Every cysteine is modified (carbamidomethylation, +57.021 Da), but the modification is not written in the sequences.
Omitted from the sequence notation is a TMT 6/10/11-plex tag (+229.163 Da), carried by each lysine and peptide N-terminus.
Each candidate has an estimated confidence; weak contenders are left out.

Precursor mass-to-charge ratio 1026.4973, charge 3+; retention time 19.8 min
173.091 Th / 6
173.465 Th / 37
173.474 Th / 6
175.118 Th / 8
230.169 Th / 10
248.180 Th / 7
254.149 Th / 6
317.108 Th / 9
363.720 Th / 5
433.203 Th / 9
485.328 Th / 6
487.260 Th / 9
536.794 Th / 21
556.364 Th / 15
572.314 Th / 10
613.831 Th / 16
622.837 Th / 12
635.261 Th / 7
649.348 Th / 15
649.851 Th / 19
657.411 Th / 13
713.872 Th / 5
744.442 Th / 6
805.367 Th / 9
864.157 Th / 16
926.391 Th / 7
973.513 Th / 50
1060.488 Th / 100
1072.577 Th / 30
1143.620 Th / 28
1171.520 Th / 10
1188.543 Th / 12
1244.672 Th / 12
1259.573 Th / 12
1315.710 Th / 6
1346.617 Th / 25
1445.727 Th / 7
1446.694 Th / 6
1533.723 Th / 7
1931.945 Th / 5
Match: ALAATSGGDVATAETSVSAQPSAGLSDEER - 90%
PTMs: only the fixed ones | Chemical formula: C123[13C]4H210N35[15N]O52 | Theoretical neutral mass: 3076.4999 Da | Precursor error: -9.7 ppm | Protein's organism: Chaetomium thermophilum | Precursor neutral mass: 3076.470 Da
Ions assigned:
173.091 Th / 6 [AT internal]
173.465 Th / 37 [?]
173.474 Th / 6 [?]
175.118 Th / 8 [y1]
230.169 Th / 10 [intact tag]
248.180 Th / 7 [?]
254.149 Th / 6 [?]
317.108 Th / 9 [SGGD internal]
363.720 Th / 5 [?]
433.203 Th / 9 [y3]
485.328 Th / 6 [b3]
487.260 Th / 9 [?]
536.794 Th / 21 [?]
556.364 Th / 15 [b4]
572.314 Th / 10 [?]
613.831 Th / 16 [?]
622.837 Th / 12 [?]
635.261 Th / 7 [y5]
649.348 Th / 15 [?]
649.851 Th / 19 [?]
657.411 Th / 13 [b5]
713.872 Th / 5 [?]
744.442 Th / 6 [b6]
805.367 Th / 9 [y7]
864.157 Th / 16 [?]
926.391 Th / 7 [?]
973.513 Th / 50 [b9]
1060.488 Th / 100 [y10]
1072.577 Th / 30 [b10]
1143.620 Th / 28 [b11]
1171.520 Th / 10 [y11-NH3]
1188.543 Th / 12 [y11]
1244.672 Th / 12 [b12]
1259.573 Th / 12 [y12]
1315.710 Th / 6 [b13]
1346.617 Th / 25 [y13]
1445.727 Th / 7 [?]
1446.694 Th / 6 [?]
1533.723 Th / 7 [?]
1931.945 Th / 5 [?]

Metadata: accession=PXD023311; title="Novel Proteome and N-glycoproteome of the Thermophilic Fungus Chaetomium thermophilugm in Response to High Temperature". Derived from Thermochaetoides thermophila. Sample conditions: strain: CGMCC 3.17990; material: mycelium; medium: CCM medium; time: 3 days growth; temperature: 30, 50 and 55 °C mixed in one TMT set; fraction: 2. For digestion, trypsin was used. Mass spectrometer Q Exactive Plus, fragmentation HCD.